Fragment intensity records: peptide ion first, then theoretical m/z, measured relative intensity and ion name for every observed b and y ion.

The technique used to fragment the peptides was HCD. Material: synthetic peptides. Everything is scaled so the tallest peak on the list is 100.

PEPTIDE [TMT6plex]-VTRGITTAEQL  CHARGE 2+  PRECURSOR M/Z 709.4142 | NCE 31
132.102 3 y1+
260.160 11 y2+
329.239 6 b1+
378.750 2 b5++
389.203 2 y3+
429.274 3 b6++
430.286 1 b2+
479.798 5 b7++
515.316 11 b8++
579.838 65 b9++
586.387 3 b3+
643.867 100 b10++
662.336 1 y6+
756.493 3 b5+
857.541 2 b6+
958.588 2 b7+
1029.625 5 b8+
1089.590 4 y10+
1158.668 14 b9+
1286.727 1 b10+

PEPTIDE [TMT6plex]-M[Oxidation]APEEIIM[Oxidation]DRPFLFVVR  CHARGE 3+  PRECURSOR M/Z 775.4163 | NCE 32
175.119 70 y1+
274.187 3 y2+
373.256 3 y3+
377.206 19 b1+
439.268 5 y7++
448.243 16 b2+
517.319 100 y8++
520.324 5 y4+
574.832 14 y9++
633.408 5 y5+
674.338 8 b4+
724.360 11 b10++
761.434 30 y12++
803.381 30 b5+
825.955 14 y13++
846.420 5 b12++
877.529 51 y7+
902.962 14 b13++
916.465 19 b6+
939.003 32 y15++
974.522 32 y16++
976.497 22 b14++
1026.031 14 b15++
1029.549 8 b7+
1033.630 5 y8+
1075.565 22 b16++
1291.611 8 b9+

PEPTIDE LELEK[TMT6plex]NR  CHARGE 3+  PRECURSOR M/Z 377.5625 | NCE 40
175.119 100 y1+
243.134 16 b2+
289.162 8 y2+
323.714 15 y3++
388.235 8 y4++
444.777 29 y5++
509.298 11 y6++
775.462 3 y4+

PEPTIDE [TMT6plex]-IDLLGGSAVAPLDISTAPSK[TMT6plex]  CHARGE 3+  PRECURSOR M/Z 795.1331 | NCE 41
280.684 3 y3++
343.254 10 b1+
376.276 26 y1+
458.281 20 b2+
463.308 13 y2+
560.361 100 y3+
571.365 29 b3+
631.398 19 y4+
684.449 29 b4+
732.445 13 y5+
741.471 11 b5+
798.492 10 b6+
819.477 15 y6+
885.524 28 b7+
956.561 40 b8+
1055.630 28 b9+
1126.667 19 b10+

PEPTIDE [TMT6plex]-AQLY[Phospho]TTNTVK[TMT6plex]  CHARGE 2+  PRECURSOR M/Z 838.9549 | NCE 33
301.207 50 b1+
376.276 100 y1+
429.266 55 b2+
475.344 21 y2+
542.350 26 b3+
576.392 20 y3+
690.435 16 y4+
785.380 22 b4+
791.482 16 y5+
886.427 8 b5+
892.530 22 y6+
987.475 4 b6+
1101.518 11 b7+
1135.560 13 y7+
1202.566 8 b8+
1248.644 13 y8+
1301.634 8 b9+
1376.702 3 y9+